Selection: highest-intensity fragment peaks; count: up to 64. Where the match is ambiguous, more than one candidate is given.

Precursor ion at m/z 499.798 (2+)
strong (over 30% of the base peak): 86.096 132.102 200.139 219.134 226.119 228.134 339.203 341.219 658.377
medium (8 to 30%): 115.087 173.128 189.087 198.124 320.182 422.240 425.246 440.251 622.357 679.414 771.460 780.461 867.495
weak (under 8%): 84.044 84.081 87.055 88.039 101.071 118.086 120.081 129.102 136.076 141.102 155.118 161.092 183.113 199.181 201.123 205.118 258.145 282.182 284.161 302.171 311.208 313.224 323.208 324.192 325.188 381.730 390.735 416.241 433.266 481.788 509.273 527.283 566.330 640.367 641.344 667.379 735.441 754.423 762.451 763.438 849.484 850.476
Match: NLIPQITSI, probability 0.99
Mods: none
Chemical formula: C45H79N11O14
Calculated mass: 997.5808 Da
Explained intensity: 81%
Protein's organism: Homo sapiens
Precursor neutral mass: 997.581 Da
Order taken from the database: N1-L2, P4-Q5
Fragment annotation: [(84.044, "immonium Q-NH3"), (86.096, "immonium L/I"), (87.055, "a1"), (101.071, "immonium Q"), (132.102, "y1"), (161.092, "internal TS-CO"), (189.087, "internal TS"), (198.124, "internal PQ-CO"), (200.139, "a2"), (201.123, "y2-H2O"), (219.134, "y2"), (226.119, "internal PQ"), (228.134, "b2"), (302.171, "y3-H2O"), (313.224, "a3"), (320.182, "y3"), (323.208, "b3-H2O"), (324.192, "b3-NH3"), (339.203, "internal IPQ"), (341.219, "b3"), (433.266, "y4"), (440.251, "internal PQIT"), (527.283, "internal PQITS"), (566.330, "b5"), (640.367, "y6-H2O"), (658.377, "y6"), (679.414, "b6"), (762.451, "b7-H2O"), (763.438, "b7-NH3"), (771.460, "y7"), (780.461, "b7"), (849.484, "b8-H2O"), (850.476, "b8-NH3"), (867.495, "b8")]

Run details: Source organism: Homo sapiens. Sample conditions: run type: fraction series; strain: SK-N-MC expressing HLA-A*02:01; material: cells; health: Ewing sarcoma; treatment: interferon gamma; dose: 100 IU/mL; time: 24 h; extract: HLA class I peptides (bb7.2 immunoprecipitation); fraction: 8. Digestion protocol: none (no protease). Mass spectrometer Orbitrap Fusion, fragmentation HCD.